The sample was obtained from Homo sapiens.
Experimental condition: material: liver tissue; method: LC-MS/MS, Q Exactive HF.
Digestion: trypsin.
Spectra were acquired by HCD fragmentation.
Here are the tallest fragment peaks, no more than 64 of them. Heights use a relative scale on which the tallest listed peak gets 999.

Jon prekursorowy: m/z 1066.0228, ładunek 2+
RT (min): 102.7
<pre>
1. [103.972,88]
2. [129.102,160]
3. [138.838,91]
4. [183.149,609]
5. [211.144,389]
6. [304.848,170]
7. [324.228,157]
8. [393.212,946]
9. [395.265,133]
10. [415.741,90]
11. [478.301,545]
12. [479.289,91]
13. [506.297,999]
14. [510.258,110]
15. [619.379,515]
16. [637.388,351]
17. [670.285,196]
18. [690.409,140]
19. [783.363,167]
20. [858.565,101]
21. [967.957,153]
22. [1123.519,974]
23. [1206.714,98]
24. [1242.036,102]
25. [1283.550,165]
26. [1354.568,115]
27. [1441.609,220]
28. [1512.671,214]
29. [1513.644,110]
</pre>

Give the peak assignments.
129.102 [y1-H2O] | 183.149 [internal LP-CO] | 211.144 [internal LP] | 324.228 [internal LPL] | 393.212 [b4] | 395.265 [internal ALPL] | 478.301 [a5] | 506.297 [b5] | 510.258 [y4] | 619.379 [b6] | 670.285 [y5] | 690.409 [b7] | 783.363 [y6] | 1123.519 [y9] | 1283.550 [y10] | 1354.568 [y11] | 1441.609 [y12] | 1512.671 [y13]

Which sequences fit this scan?
(-17.03)-QALPLLASAC(+57.02)PGWIC(+57.02)YAEK
Posterior probability: 0.99

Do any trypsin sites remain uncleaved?
Count: 0.

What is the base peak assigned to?
m/z 506.297, ion b5, the first 5 residues (QALPL), charge 1+.